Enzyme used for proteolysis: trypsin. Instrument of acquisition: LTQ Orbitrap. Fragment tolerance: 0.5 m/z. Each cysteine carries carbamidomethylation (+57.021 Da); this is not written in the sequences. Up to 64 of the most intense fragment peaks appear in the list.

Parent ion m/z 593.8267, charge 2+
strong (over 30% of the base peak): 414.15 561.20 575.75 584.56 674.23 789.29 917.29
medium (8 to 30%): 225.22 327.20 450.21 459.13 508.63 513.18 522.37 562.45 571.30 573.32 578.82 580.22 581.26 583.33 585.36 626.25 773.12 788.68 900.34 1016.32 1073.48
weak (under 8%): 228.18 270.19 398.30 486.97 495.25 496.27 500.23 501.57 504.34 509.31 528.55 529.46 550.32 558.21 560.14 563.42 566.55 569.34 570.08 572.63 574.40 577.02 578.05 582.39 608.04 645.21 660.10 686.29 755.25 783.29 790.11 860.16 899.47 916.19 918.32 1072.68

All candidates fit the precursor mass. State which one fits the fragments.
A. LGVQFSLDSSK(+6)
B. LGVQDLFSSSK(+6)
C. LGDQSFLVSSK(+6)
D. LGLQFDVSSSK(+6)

B, that is, LGVQDLFSSSK(+6). Matching the b and y ions to the spectrum gives 10 for A, 16 for B, 10 for C and 9 for D.

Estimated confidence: near certain
Fragment assignments:
270.19	b3
327.20	y3
414.15	y4
450.21	y8-18^2+
459.13	y8^2+
495.25	b5-18
508.63	y9^2+
513.18	b5
561.20	y5
584.56	precursor-18^2+
626.25	b6
674.23	y6
755.25	b7-18
789.29	y7
790.11	y7 iso1
900.34	y8-17
917.29	y8
918.32	y8 iso1
1016.32	y9 or b10-18
1073.48	y10